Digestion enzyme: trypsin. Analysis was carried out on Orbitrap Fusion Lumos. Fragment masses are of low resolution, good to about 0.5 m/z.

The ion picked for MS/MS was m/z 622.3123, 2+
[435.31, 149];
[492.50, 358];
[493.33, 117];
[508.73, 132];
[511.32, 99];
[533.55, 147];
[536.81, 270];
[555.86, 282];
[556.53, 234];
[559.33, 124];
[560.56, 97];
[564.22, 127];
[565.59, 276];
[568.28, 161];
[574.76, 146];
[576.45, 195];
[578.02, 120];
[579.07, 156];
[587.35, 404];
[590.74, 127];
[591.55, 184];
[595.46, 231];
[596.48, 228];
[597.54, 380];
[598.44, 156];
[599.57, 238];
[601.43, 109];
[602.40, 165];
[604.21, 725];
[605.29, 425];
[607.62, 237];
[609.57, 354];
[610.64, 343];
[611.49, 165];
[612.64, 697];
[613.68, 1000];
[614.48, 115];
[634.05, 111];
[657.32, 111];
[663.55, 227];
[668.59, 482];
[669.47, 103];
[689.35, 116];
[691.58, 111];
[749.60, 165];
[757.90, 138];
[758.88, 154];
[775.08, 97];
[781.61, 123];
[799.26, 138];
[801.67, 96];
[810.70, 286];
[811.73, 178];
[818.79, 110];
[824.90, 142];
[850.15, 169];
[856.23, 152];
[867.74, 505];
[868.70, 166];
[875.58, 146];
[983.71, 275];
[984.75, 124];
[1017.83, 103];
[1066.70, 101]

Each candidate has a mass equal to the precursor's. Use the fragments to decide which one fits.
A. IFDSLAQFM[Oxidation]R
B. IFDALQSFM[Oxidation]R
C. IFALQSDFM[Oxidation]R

Option: A; peptide: IFDSLAQFM[Oxidation]R.

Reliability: 99%
Fragment matches:
- y4, 597.54
- y5, 668.59
- y6, 781.61
- y8, 983.71
- y8++, 492.50
- b5, 576.45
- precursor-H2O++, 613.68
- y4 isotope, 598.44
- y5 isotope, 669.47
- y8 isotope, 984.75